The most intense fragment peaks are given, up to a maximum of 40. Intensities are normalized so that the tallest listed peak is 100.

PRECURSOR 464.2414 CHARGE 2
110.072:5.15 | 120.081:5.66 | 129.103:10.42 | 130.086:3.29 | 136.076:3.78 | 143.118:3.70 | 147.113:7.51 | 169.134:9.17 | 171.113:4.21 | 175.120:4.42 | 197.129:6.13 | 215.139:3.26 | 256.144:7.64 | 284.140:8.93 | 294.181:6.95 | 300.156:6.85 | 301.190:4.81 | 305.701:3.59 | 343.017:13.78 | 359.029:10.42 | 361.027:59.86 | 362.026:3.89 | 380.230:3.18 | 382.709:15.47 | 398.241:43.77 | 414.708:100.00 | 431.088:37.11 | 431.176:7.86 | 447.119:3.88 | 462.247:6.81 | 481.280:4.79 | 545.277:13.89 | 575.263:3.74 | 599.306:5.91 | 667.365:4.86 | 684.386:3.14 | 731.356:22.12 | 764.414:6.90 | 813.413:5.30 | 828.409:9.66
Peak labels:
147.113 y1 +K
301.190 y3 +PG
398.241 y4 +P
545.277 y5 +M[+15.9949]
731.356 y6 +W
828.409 y7 +P
414.708 y7++
197.129 b2 +VP
129.103 y1-H2O
130.086 y1-NH3
380.230 y4-H2O
481.280 y5-CH4SO
764.414 y7-CH4SO
382.709 y7-CH4SO++
169.134 a2
256.144 int(PW-CO)
284.140 int(PW)
431.176 int(PWM[+15.9949])
First choice: VPWM[+15.9949]PPGK
Posterior probability: 99%
Formula: C44H66N10O10S
Bond coverage: 6 of 7
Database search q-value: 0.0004
Source protein: Outer dense fiber protein 2 (ODF2, Q5BJF6)
Protein positions: 65-72
Residues the ladder does not order: P6-G7

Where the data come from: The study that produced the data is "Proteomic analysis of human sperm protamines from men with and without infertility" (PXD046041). Taxon: Homo sapiens. Sample conditions: material: sperm; extract: acid-extracted protamines, gel bands of protamine 1 and 2. Cleaved with trypsin. Data were collected on Orbitrap Fusion Lumos.